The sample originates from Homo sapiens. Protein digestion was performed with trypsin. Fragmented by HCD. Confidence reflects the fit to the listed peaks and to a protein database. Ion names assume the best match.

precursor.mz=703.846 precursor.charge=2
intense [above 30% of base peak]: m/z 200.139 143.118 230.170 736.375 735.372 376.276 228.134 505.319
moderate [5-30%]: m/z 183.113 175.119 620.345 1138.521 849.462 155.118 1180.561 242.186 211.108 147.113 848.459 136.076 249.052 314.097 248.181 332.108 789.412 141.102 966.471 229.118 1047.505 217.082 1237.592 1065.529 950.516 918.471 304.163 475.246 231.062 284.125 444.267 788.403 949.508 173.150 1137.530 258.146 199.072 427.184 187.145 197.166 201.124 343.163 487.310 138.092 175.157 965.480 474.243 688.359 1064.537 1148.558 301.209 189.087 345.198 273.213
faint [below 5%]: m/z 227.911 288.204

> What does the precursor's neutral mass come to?
Applying (m/z − 1.00728) × 2 yields 1405.677 Da.

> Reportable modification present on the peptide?
Yes, the peptide carries a TMT 6/10/11-plex tag on K10.

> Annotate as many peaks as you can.
376.28: y1 | 505.32: y2 | 620.35: y3 | 735.37: y4 | 848.46: y5 | 949.51: y6 | 1064.54: y7 | 228.13: b2 | 343.16: b3 | 487.31: y2-H2O | 1047.51: y7-NH3 | 211.11: b2-NH3 | 200.14: a2 | 314.10: DDT-H2O internal | 332.11: DDT internal | 230.17: whole tag

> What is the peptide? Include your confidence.
1. NLDDTIDDEK[+229.1629] (very strong)

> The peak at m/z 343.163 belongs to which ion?
m/z: 343.163 | Ion: b3 | Description: the first 3 residues (NLD), charge 1+

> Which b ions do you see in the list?
b2 and b3.